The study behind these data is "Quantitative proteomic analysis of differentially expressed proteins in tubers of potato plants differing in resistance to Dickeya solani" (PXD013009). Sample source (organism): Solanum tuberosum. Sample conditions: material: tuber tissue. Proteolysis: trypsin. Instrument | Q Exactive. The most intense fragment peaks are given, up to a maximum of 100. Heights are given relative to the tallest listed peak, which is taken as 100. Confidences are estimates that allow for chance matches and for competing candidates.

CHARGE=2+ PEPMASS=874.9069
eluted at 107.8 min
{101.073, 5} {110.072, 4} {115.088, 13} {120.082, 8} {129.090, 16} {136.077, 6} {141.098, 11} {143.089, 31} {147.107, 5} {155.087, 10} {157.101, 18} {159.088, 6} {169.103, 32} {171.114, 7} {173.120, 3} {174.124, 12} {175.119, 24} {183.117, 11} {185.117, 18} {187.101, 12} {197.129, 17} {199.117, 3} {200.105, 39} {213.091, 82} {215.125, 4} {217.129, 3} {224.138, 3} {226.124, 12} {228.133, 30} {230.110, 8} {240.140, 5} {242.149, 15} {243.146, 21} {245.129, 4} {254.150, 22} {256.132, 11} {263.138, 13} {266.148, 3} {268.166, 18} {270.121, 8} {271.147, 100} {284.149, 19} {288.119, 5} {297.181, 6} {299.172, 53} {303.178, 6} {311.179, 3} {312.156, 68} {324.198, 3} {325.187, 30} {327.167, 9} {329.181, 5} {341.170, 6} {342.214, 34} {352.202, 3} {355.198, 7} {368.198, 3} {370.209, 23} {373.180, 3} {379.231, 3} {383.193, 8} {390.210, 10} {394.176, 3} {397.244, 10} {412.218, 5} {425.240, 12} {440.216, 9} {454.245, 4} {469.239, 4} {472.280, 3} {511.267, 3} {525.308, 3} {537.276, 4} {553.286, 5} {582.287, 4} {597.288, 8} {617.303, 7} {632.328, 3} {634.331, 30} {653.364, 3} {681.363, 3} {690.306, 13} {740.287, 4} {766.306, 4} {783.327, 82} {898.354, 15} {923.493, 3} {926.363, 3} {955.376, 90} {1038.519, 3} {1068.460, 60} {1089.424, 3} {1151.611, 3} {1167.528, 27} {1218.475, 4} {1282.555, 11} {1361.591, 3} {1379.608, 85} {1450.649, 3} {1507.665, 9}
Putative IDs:
1. AAVGAPDVLGDC[Methylthio]PFSQR - 0.99
Monoisotopic mass: 1747.8022 Da
Share of listed intensity explained: 53%
Backbone bonds with an ion: 14 of 16
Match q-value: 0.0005
Measured neutral mass: 1747.799 Da
Residues whose order the peaks leave open: A1-V3
Peak identities: [(175.12, "y1 +R"), (303.18, "y2 +Q"), (390.21, "y3 +S"), (537.28, "y4 +F"), (634.33, "y5 +P"), (783.33, "y6 +C[Methylthio]"), (898.35, "y7 +D"), (955.38, "y8 +G"), (1068.46, "y9 +L"), (1167.53, "y10 +V"), (1282.56, "y11 +D"), (1379.61, "y12 +P"), (690.31, "y12++"), (1450.65, "y13 +A"), (1507.67, "y14 +G"), (242.15, "b3 +AAV"), (299.17, "b4 +G"), (370.21, "b5 +A"), (582.29, "b7 +PD"), (681.36, "b8 +V"), (373.18, "y3-NH3"), (617.30, "y5-NH3"), (766.31, "y6-NH3"), (1361.59, "y12-H2O"), (224.14, "b3-H2O"), (352.20, "b5-H2O"), (115.09, "a2"), (342.21, "a5"), (653.36, "a8"), (171.11, "internal AV"), (228.13, "internal AVG"), (245.13, "internal PF"), (312.16, "internal PDV"), (325.19, "internal VGAP"), (383.19, "internal APDV"), (425.24, "internal PDVL"), (597.29, "internal PDVLGD"), (120.08, "immonium F")]
Probable co-eluting peptide: GETLQEYWWC[Methylthio]TER [z=2] - b3 288.12, y5 740.29, y6 926.36, y7 1089.42, y8 1218.48